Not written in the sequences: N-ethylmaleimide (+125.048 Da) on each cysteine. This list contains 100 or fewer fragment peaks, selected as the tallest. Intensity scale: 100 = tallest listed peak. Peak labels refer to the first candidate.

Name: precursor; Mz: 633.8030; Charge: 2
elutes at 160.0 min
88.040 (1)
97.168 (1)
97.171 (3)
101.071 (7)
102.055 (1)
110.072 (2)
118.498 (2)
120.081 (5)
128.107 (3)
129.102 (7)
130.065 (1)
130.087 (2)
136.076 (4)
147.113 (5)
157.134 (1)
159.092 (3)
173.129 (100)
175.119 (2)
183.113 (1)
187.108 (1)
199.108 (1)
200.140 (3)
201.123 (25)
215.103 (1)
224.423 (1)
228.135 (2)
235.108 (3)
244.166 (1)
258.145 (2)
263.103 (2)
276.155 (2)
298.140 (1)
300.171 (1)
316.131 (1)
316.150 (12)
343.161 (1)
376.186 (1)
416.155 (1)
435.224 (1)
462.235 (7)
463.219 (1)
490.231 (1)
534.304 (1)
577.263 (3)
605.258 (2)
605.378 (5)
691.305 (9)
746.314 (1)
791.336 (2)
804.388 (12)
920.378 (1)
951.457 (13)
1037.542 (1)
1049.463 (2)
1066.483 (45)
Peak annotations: {"147.113": "y1", "276.155": "y2", "462.235": "y3", "577.263": "y4", "691.305": "y5", "804.388": "y6", "951.457": "y7", "1066.483": "y8", "201.123": "b2", "316.150": "b3", "463.219": "b4", "129.102": "y1-H2O", "130.087": "y1-NH3", "258.145": "y2-H2O", "1049.463": "y8-NH3", "183.113": "b2-H2O", "298.140": "b3-H2O", "173.129": "a2", "435.224": "a4", "187.108": "int(VD-CO)", "200.140": "int(LN-CO)", "215.103": "int(VD)", "228.135": "int(LN)", "235.108": "int(DF-CO)", "263.103": "int(DF)", "316.131": "int(WE)", "343.161": "int(LND)", "376.186": "int(DFL)", "416.155": "int(NDW)", "490.231": "int(DFLN)", "88.040": "Imm-D", "102.055": "Imm-E", "120.081": "Imm-F", "159.092": "Imm-W"}
Proposed peptide: TVDFLNDWEK - confident, 99%
Mass error: -1.1 ppm | Species: Drosophila melanogaster | Observed mass: 1265.591 Da | Order taken from the database: T1-V2

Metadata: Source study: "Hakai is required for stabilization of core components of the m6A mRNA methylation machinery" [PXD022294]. Sample source (organism): Drosophila melanogaster. Peptides were produced with trypsin as the protease. Fragmentation was carried out by HCD, with Q Exactive Plus as the instrument.